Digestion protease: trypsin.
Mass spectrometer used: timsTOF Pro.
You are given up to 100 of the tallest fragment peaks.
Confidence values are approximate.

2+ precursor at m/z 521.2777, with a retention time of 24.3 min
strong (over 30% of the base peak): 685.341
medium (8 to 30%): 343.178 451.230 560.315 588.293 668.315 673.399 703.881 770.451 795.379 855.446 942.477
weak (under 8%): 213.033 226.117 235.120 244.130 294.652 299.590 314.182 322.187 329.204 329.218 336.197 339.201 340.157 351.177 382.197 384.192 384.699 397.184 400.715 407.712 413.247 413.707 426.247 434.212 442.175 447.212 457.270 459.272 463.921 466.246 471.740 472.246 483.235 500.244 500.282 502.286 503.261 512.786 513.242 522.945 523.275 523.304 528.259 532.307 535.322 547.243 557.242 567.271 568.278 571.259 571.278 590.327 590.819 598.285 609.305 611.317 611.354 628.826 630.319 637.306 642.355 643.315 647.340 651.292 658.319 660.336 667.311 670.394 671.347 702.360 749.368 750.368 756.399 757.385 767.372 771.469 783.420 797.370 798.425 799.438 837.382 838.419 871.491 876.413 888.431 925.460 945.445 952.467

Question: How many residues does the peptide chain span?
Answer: Its length is 9 residues.

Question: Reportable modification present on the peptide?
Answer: Negative.

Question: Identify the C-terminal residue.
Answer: R (arginine).

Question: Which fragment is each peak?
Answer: y2 +FR = 322.19; y3 +E = 451.23; y4 +H = 588.29; y4++ = 294.65; y5 +P = 685.34; y5++ = 343.18; y6 +L = 798.43; y7 +G = 855.45; y8 +S = 942.48; y8++ = 471.74; b3 +VSG = 244.13; y4-NH3 = 571.26; y5-NH3 = 668.32; y7-NH3 = 838.42; y8-NH3 = 925.46; b3-H2O = 226.12; b4-H2O = 339.20; b7-H2O = 702.36; int PH = 235.12

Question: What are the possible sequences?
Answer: VSGLPHEFR
Match confidence: 0.99

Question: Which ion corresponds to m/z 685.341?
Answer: m/z 685.341 = y5; the last 5 residues (PHEFR), charge 1+.